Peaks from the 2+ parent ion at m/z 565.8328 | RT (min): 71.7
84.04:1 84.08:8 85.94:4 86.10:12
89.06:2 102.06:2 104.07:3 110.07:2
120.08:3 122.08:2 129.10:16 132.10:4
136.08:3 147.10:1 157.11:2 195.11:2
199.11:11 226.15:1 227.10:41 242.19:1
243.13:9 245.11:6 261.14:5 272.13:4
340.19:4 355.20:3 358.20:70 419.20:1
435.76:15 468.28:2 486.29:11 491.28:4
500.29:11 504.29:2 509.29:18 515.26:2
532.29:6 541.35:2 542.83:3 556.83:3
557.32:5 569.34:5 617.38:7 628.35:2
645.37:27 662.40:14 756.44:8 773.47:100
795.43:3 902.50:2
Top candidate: RDFLLKPEL [0.99]
Mods: none
Formula: C53H87N13O14
Calculated mass: 1129.6495 Da
Precursor mass error: +1.3 ppm
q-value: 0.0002
Measured neutral mass: 1129.651 Da
Identified fragments: 132.10 y1 +L, 261.14 y2 +E, 358.20 y3 +P, 486.29 y4 +K, 272.13 b2 +RD, 419.20 b3 +F, 532.29 b4 +L, 645.37 b5 +L, 773.47 b6 +K, 435.76 b7^2 +P, 500.29 b8^2 +E, 243.13 y2-H2O, 340.19 y3-H2O, 468.28 y4-H2O, 515.26 b4-NH3, 628.35 b5-NH3, 756.44 b6-NH3, 491.28 b8-H2O^2, 504.29 a4, 617.38 a5, 556.83 prec-H2O^2, 557.32 prec-NH3^2, 199.11 int(PE-CO), 226.15 int(KP), 227.10 int(PE), 242.19 int(LK), 355.20 int(KPE), 84.04 Imm-E-H2O, 84.08 Imm-K-NH3, 86.10 Imm-L/I, 102.06 Imm-E, 120.08 Imm-F

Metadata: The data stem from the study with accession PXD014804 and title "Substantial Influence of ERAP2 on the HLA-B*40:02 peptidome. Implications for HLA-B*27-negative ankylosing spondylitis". Source organism: Homo sapiens. The sample: strain: HMy2.C1R transfected with HLA-B*40:02; material: B lymphoblastoid cells; extract: HLA class I-bound peptides (W6/32 immunoaffinity, acid elution). The peptides under study were measured in the absence of a protease digestion step. Note that the data were acquired on Q Exactive with HCD fragmentation.